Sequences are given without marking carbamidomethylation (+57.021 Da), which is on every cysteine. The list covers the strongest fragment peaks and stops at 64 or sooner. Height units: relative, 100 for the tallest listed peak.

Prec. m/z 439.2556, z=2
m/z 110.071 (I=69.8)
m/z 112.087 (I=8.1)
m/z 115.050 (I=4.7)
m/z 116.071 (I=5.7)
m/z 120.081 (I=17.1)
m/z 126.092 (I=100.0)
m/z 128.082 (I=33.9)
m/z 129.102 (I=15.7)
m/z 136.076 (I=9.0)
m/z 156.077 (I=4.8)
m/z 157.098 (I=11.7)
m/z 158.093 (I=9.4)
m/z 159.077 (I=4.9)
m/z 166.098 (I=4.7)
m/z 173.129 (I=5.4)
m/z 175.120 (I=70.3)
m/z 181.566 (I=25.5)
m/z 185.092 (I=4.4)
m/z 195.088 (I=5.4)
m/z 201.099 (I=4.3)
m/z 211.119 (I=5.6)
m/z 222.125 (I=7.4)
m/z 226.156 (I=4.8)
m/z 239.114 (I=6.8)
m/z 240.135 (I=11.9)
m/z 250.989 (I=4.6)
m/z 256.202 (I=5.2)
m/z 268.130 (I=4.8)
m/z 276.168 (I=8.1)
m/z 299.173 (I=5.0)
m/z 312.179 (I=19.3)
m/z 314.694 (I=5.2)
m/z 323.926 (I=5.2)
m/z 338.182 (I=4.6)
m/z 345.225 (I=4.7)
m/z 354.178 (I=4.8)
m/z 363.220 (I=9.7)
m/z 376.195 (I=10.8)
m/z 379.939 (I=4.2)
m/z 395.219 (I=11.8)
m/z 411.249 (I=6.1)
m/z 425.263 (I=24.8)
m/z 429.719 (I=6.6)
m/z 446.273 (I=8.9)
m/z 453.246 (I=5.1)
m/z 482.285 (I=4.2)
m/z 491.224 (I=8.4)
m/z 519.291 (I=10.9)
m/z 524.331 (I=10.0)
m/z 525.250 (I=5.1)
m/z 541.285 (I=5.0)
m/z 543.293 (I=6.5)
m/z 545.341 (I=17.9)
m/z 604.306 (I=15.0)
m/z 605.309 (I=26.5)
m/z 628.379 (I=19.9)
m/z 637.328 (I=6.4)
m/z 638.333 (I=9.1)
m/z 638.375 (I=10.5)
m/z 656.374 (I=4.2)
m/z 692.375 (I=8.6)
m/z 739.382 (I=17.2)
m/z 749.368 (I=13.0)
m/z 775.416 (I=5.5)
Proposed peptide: (-17.03)-QKNVIHR (99%)
PTMs: cyclisation to pyroglutamate on the N-terminus | Formula: C38H64N14O10 | Calculated monoisotopic mass: 876.4930 Da | Precursor error: +4.2 ppm | Share of listed intensity explained: 31% | Bonds covered: 5 of 6 | Precursor neutral mass: 876.497 Da
Annotation:
175.12	y1
312.18	y2
425.26	y3
524.33	y4
638.38	y5
240.14	b2
354.18	b3
453.25	b4
158.09	y1-NH3
222.13	b2-H2O
110.07	H immonium
112.09	R-NH3 immonium

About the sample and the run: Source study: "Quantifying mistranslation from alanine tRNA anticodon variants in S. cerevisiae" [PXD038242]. Taxon: Saccharomyces cerevisiae. Recorded for this sample: material: cells; medium: medium lacking leucine and uracil. Digestion was done with trypsin. Fragmentation: HCD; instrument: Orbitrap Eclipse.